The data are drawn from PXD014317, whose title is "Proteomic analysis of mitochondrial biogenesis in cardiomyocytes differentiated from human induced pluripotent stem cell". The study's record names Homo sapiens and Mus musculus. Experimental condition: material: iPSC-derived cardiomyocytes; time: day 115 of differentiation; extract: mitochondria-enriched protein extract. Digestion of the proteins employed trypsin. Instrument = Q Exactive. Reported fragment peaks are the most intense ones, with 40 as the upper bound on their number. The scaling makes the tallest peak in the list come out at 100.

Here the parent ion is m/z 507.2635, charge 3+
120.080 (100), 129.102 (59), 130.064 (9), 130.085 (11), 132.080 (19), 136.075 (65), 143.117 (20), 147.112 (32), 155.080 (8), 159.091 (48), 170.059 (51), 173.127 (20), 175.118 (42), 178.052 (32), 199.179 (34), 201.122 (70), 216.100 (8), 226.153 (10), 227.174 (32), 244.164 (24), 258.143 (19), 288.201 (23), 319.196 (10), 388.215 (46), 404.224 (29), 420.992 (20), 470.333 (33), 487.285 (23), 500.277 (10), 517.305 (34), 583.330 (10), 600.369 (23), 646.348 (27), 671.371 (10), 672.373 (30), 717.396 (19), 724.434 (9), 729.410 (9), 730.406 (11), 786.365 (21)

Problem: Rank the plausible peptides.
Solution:
  WFKDDVELVSGPK (confident)

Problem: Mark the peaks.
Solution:
147.112 y1
244.164 y2
388.215 y4
487.285 y5
600.369 y6
729.410 y7
129.102 y1-H2O
130.085 y1-NH3
226.153 y2-H2O
120.080 Imm-F
159.091 Imm-W

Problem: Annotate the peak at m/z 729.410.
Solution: m/z 729.410 is identified as y7, representing the last 7 residues (ELVSGPK), charge 1+.